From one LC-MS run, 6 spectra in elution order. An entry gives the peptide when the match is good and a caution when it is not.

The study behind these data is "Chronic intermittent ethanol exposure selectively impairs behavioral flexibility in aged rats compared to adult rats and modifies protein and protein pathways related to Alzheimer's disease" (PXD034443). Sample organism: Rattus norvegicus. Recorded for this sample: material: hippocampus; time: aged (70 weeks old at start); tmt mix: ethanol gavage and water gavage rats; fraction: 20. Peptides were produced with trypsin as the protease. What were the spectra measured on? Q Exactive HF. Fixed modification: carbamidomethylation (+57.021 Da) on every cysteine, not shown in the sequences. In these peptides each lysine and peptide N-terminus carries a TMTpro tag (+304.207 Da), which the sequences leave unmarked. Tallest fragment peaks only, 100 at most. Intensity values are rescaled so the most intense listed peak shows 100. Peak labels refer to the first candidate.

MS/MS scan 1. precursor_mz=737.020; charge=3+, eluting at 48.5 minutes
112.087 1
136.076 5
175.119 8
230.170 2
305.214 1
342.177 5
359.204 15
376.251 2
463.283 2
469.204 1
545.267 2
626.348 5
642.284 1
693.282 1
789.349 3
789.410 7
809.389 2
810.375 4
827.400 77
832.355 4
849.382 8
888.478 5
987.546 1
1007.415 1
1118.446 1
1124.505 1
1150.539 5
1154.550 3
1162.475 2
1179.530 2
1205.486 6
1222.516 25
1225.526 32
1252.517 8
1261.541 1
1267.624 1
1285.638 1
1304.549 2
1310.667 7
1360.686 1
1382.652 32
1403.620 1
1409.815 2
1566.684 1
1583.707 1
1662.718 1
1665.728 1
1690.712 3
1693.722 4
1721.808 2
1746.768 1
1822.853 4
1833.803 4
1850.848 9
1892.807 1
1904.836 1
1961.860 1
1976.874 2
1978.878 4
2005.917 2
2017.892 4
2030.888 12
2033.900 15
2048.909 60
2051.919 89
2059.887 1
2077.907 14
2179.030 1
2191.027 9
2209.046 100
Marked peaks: 175.119 = y1 +R; 359.204 = y3 +PS; 545.267 = y5 +GE; 827.400 = y8 +PAN; 1222.516 = y12; 1583.707 = y15 +YVV; 1746.768 = y16 +Y; 1833.803 = y17 +S; 376.251 = b1 +A; 463.283 = b2 +S; 626.348 = b3 +Y; 789.410 = b4 +Y; 888.478 = b5 +V; 987.546 = b6 +V; 1382.652 = b10; 1721.808 = b14; 1850.848 = b15 +E; 342.177 = y3-NH3; 642.284 = y6-NH3; 809.389 = y8-H2O; 810.375 = y8-NH3; 1118.446 = y11-NH3; 1205.486 = y12-NH3; 1304.549 = y13-NH3; 1403.620 = y14-NH3; 1566.684 = y15-NH3; 2017.892 = b17-NH3; 1822.853 = a15; 2209.046 = parent; 469.204 = PANGE internal; 112.087 = immonium R-NH3; 136.076 = immonium Y; 305.214 = whole tag
Putative IDs: {"ASYYVVSGNDPANGEPSR plus a sodium ion in place of a proton (+21.982 Da), site not determined": "good, 90%"}
Taxon: Rattus norvegicus

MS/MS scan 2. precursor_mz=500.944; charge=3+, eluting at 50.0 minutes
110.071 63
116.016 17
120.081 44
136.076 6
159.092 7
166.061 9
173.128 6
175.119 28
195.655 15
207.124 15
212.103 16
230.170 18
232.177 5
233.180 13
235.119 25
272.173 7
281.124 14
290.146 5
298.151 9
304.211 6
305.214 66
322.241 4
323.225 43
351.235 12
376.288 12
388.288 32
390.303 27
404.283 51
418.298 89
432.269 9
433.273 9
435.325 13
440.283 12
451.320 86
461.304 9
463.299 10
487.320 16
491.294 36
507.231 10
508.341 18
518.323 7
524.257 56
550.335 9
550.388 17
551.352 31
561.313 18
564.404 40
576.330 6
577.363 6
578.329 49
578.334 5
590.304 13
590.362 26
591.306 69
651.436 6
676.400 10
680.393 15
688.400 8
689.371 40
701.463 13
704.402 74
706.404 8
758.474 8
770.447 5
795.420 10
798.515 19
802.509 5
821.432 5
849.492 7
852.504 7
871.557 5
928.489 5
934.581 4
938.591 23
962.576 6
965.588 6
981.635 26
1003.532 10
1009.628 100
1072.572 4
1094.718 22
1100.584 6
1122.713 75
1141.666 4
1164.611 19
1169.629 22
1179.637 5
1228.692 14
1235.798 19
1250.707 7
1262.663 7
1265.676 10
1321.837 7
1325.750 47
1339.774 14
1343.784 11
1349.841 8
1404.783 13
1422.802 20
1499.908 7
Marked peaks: 451.320 = y1 +K; 508.341 = y2 +G; 577.363 = y3 +S(-h2o); 706.404 = y4 +E; 821.432 = y5 +D; 404.283 = b1 +V; 551.352 = b2 +F; 680.393 = b3 +E; 795.420 = b4 +D; 688.400 = y4-H2O; 376.288 = a1; 120.081 = immonium F; 305.214 = whole tag
Putative IDs: {"VFEDES(-h2o)GK": "tentative, 55%", "VFEDE(-h2o)SGK": "speculative, 15%"}

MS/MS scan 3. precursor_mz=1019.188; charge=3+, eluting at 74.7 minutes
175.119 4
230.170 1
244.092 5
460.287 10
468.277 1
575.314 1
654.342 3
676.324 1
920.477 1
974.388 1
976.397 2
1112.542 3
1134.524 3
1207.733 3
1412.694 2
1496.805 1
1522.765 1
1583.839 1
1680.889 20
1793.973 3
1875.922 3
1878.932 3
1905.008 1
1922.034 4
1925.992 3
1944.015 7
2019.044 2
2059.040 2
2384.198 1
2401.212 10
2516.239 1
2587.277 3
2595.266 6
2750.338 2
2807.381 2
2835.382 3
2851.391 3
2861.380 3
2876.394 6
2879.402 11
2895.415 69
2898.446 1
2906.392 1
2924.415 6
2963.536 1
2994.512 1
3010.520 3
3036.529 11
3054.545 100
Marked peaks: 175.119 = y1 +R; 460.287 = y4 +TIA; 575.314 = y5 +D; 1207.733 = y8 +SLK; 1496.805 = y10 +CE; 1583.839 = y11 +S; 1680.889 = y12 +P; 1793.973 = y13 +L; 1922.034 = y14 +Q; 2059.040 = y15 +D(na); 468.277 = b1 +Y; 654.342 = b3 +AD; 1134.524 = b7; 1905.008 = y14-NH3; 2384.198 = y18-H2O
Putative IDs: {"YADLTEDQLPSCESLKDTIAR with a sodium ion in place of a proton (+21.982 Da); the site is not settled": "good, 90%"}
Taxon: Rattus norvegicus

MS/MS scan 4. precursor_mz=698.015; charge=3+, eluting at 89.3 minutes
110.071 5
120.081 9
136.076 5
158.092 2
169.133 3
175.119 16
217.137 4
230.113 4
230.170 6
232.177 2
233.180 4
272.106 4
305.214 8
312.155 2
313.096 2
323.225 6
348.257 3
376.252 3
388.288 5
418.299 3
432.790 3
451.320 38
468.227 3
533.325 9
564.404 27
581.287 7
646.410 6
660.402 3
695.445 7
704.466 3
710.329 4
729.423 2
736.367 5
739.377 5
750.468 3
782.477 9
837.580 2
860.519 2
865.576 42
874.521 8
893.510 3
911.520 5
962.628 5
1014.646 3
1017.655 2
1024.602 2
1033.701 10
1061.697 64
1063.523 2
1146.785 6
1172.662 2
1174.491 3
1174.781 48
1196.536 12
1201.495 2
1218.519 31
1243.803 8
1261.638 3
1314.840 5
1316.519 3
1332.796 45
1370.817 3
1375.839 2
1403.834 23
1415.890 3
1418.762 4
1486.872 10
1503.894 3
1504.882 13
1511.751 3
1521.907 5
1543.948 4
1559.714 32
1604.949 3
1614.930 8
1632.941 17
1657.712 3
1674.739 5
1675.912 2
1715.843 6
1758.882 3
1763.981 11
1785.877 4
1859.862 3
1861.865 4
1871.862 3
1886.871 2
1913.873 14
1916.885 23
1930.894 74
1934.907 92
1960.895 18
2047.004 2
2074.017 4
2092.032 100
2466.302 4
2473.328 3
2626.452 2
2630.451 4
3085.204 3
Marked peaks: 175.119 = y1 +R; 581.287 = y5; 710.329 = y6 +E; 1196.536 = y11; 1559.714 = y14 +ILD(na); 1674.739 = y15 +D; 418.299 = b1 +L; 533.325 = b2 +D; 646.410 = b3 +I; 1511.751 = b11; 1715.843 = b13 +FG; 158.092 = y1-NH3; 1316.519 = y12-NH3; 1657.712 = y15-NH3; 2092.032 = parent; 120.081 = immonium F; 305.214 = whole tag
Putative IDs: {"LDILDTAGQEEFGAMR + a sodium ion in place of a proton (+21.982 Da) (site open)": "tentative, 40%"}

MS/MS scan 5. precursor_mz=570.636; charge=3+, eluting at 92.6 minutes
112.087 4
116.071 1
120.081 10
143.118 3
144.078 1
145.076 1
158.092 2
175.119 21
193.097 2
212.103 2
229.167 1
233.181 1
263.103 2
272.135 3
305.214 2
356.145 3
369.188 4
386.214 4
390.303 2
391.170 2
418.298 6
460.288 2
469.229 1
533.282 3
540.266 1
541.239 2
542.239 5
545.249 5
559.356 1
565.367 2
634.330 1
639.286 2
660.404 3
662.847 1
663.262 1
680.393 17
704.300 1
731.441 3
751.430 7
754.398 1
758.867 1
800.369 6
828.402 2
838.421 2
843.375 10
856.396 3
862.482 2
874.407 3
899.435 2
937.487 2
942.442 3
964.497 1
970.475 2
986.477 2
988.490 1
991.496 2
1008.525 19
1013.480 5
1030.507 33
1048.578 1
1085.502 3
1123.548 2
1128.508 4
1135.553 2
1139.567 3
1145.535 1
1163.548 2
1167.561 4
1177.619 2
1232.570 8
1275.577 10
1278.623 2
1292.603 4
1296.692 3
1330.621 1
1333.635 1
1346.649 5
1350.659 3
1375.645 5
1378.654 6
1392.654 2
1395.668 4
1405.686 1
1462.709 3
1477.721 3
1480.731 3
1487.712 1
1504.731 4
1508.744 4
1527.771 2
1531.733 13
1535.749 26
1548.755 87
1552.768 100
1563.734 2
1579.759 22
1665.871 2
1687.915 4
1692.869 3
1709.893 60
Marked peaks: 175.119 = y1 +R; 386.214 = y3 +PN; 533.282 = y4 +F; 634.330 = y5 +T; 838.421 = y7 +GF; 937.487 = y8 +V; 1008.525 = y9 +A; 1145.535 = y10 +D(na); 1292.603 = y11 +F; 418.298 = b1 +I; 565.367 = b2 +F; 1177.619 = b8; 158.092 = y1-NH3; 272.135 = y2-NH3; 369.188 = y3-NH3; 991.496 = y9-NH3; 1128.508 = y10-NH3; 1275.577 = y11-NH3; 390.303 = a1; 1709.893 = parent; 112.087 = immonium R-NH3; 120.081 = immonium F; 305.214 = whole tag
Putative IDs: {"IFDAVGFTFPNR with a sodium ion in place of a proton (+21.982 Da); the site is not settled": "good, 90%"}
Taxon: Rattus norvegicus

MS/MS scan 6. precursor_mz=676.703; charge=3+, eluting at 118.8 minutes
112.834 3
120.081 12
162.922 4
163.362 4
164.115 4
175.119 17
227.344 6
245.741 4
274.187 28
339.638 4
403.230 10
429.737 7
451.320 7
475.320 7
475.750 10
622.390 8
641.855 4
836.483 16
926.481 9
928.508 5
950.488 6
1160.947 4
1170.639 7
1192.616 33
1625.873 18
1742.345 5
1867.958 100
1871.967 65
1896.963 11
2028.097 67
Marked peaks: 175.119 = y1 +R; 274.187 = y2 +V; 403.230 = y3 +E; 950.488 = y8; 475.750 = y8 2+; 1192.616 = y10 +LE; 475.320 = b2 +AV; 622.390 = b3 +F; 836.483 = b5 +VD; 1625.873 = b12; 2028.097 = parent; 120.081 = immonium F
Putative IDs: {"AVFVDLEPTVIDEVR and a sodium ion in place of a proton (+21.982 Da), position not fixed by the fragments": "good, 90%"}